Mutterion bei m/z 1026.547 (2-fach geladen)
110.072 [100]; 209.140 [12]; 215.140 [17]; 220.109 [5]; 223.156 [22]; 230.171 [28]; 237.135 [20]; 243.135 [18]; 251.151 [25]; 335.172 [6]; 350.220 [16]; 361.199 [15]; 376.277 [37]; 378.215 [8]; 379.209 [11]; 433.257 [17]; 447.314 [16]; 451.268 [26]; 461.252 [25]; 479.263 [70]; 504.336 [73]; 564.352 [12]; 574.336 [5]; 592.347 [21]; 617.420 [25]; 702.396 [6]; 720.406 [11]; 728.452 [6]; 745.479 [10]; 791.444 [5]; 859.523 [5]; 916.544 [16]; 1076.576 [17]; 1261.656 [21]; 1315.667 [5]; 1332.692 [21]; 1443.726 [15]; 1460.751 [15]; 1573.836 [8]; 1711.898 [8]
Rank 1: EIVHLQAGQC[Carbamidomethyl]GNQIGAK[TMT6plex]
Assignment confidence: about even, 50%
Close rivals: EIVHIQAGQC[Carbamidomethyl]GNQIGAK[TMT6plex] (about even, 50%)
I/L variants: identical fragment masses.
Observed mass: 2051.079 Da
Fragment assignments for the leading candidate:
- 110.072: imm. H
- 504.336: y3
- 479.263: b4
- 376.277: y1
- 230.171: intact tag
- 451.268: a4
- 251.151: internal-HL
- 461.252: b4-H2O
- 617.420: y4
- 223.156: internal-HL-CO
- 592.347: b5
- 1261.656: y10
- 1332.692: y11
- 237.135: internal-VH
- 243.135: b2
- 215.140: a2
- 1076.576: y8
- 447.314: y2
- 350.220: internal-IVH
- 916.544: y7
- 1460.751: y12
- 1443.726: y12-NH3
- 564.352: a5
- 209.140: internal-VH-CO
- 379.209: internal-HLQ
- 720.406: b6
- 745.479: y5
- 1573.836: y13
- 702.396: b6-H2O
- 728.452: y5-NH3
- 859.523: y6
- 574.336: b5-H2O
- 791.444: b7
- 1315.667: y11-NH3

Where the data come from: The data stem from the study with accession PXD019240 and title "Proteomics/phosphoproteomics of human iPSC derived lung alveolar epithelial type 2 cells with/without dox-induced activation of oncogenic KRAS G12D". The biological source of the sample is Homo sapiens. Conditions of this sample: strain: iPSC line with NKX2-1 GFP and SFTPC tdTomato reporters; material: iPSC-derived alveolar epithelial type 2 cells; genotype: doxycycline-inducible KRAS G12D in AAVS1; extract: whole proteome; tmt mix: doxycycline vs vehicle. The proteins had been digested by trypsin. Spectra from Q Exactive HF-X. Multiply charged fragments may be listed at their singly charged m/z, since the data were charge-deconvoluted.